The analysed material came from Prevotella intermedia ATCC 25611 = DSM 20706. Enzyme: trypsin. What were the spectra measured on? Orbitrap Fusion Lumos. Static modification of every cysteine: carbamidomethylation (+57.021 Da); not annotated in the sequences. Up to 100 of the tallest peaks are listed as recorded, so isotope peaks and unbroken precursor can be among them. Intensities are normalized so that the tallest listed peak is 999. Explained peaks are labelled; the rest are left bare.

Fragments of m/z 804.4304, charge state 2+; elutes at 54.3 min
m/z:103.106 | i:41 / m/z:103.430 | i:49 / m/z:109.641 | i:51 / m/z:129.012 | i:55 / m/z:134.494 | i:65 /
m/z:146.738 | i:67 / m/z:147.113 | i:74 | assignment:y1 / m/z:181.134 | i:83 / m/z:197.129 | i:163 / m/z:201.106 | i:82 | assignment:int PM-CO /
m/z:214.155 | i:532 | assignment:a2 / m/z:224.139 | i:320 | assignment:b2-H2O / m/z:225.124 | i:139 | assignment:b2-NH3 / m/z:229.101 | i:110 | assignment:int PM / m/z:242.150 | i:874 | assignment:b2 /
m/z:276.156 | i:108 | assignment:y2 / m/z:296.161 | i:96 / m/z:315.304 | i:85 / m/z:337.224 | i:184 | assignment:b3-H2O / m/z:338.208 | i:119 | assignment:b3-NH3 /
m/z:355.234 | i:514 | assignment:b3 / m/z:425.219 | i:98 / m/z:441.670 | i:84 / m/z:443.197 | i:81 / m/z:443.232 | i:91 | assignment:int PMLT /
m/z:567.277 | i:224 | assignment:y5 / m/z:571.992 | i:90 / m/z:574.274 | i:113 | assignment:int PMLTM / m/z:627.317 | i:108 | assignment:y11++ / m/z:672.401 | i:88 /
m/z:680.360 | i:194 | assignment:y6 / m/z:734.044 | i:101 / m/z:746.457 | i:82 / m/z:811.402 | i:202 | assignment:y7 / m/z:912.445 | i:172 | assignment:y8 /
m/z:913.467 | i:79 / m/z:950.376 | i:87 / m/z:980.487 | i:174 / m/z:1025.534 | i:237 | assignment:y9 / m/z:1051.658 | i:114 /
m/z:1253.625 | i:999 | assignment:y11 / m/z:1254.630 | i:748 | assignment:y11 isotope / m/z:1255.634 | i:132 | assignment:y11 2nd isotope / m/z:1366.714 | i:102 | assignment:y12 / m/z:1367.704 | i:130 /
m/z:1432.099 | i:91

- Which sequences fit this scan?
  QLIPMLTMLGYAEK (99%)

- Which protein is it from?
  DUF4230 domain-containing protein (CTM58_04030, A0A2M8TTU1), residues 184 to 197 (shared; other genes: 10).

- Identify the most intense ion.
  The peak at m/z 1253.625 is the ion y11, which here means the last 11 residues (PMLTMLGYAEK), charge 1+.

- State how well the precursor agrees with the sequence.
  Error 0.0 ppm vs. calculated m/z 804.4304.

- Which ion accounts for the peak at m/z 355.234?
  m/z: 355.234 | Ion: b3 | Description: the first 3 residues (QLI), charge 1+